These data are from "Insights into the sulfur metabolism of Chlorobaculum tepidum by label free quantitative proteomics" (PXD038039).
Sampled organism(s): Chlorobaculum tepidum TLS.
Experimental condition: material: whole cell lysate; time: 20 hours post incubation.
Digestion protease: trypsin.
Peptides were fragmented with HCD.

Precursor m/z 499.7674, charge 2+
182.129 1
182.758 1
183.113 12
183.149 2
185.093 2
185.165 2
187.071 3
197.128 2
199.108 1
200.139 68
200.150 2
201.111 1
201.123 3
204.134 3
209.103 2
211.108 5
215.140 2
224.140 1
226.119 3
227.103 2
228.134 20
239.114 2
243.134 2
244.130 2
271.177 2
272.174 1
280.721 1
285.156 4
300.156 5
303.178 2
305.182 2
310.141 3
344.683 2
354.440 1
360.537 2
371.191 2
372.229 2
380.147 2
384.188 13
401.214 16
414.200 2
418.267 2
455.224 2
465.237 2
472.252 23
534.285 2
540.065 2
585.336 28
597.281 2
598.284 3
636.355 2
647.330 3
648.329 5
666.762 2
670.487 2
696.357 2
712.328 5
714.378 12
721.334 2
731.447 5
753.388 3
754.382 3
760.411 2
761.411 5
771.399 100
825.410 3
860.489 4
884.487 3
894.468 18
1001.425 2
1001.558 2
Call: NLGELAPER
Match confidence: 99%
PTMs: none; Molecular formula: C42H71N13O15; Monoisotopic mass: 997.5193 Da; Bond coverage: 6 of 8; Taxon: Chlorobaculum tepidum; Precursor neutral mass: 997.520 Da; Order not shown by the fragments: P7-R9
Peak identities:
187.071 → internal GE
199.108 → internal PE-CO
200.139 → a2
211.108 → b2-NH3
215.140 → internal EL-CO
227.103 → internal PE
228.134 → b2
243.134 → internal EL
285.156 → b3
300.156 → internal LGE
371.191 → internal GELA
384.188 → y3-NH3
401.214 → y3
414.200 → b4
455.224 → y4-NH3
472.252 → y4
585.336 → y5
714.378 → y6
753.388 → y7-H2O
771.399 → y7
884.487 → y8